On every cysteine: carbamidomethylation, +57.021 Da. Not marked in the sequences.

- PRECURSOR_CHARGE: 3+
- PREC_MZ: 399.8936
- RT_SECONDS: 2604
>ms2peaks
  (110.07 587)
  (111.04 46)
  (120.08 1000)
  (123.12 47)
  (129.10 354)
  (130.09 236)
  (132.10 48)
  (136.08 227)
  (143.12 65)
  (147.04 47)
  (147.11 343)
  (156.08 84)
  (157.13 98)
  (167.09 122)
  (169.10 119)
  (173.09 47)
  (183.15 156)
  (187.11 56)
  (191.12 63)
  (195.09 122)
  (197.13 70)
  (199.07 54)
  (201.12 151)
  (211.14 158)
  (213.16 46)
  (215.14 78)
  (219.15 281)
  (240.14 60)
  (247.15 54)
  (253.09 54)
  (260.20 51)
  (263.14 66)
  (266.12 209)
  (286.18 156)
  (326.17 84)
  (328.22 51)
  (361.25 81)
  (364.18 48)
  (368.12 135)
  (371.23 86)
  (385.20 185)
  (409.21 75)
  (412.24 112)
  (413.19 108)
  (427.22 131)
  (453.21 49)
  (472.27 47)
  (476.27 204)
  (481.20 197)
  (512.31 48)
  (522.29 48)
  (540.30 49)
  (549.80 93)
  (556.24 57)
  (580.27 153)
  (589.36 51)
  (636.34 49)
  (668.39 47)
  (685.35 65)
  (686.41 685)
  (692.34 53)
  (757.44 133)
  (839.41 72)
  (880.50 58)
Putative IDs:
1. VFAGHPLDTIK, 99%
PTMs: none
Formula: C56H88N14O15
Monoisotopic mass: 1196.6554 Da
Precursor error: +3.0 ppm
Matched intensity: 61%
Cleavages seen: 9 of 10
From protein: Mitochondrial carnitine/acylcarnitine carrier protein (slc25a20, Q6P5K6)
Species: Danio rerio
Neutral mass: 1196.659 Da
Peak identities:
m/z 110.07: imm. H
m/z 120.08: imm. F
m/z 129.10: y1-H2O
m/z 130.09: y1-NH3
m/z 147.11: y1
m/z 167.09: int(GH-CO)
m/z 183.15: int(PL-CO)
m/z 195.09: int(GH)
m/z 197.13: int(TI-H2O)
m/z 211.14: int(PL)
m/z 215.14: int(TI)
m/z 219.15: a2
m/z 247.15: b2
m/z 260.20: y2
m/z 266.12: int(AGH)
m/z 286.18: y5-H2O^2+
m/z 326.17: int(PLD)
m/z 361.25: y3
m/z 412.24: y7^2+
m/z 427.22: int(PLDT)
m/z 549.80: y10^2+
m/z 589.36: y5
m/z 686.41: y6
m/z 880.50: y8

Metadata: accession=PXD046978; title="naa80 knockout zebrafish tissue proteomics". Species: Danio rerio. Experimental condition: material: gut; genotype: wild type. Protein digestion was performed with trypsin. Instrument = Orbitrap Exploris 480; fragmentation = HCD.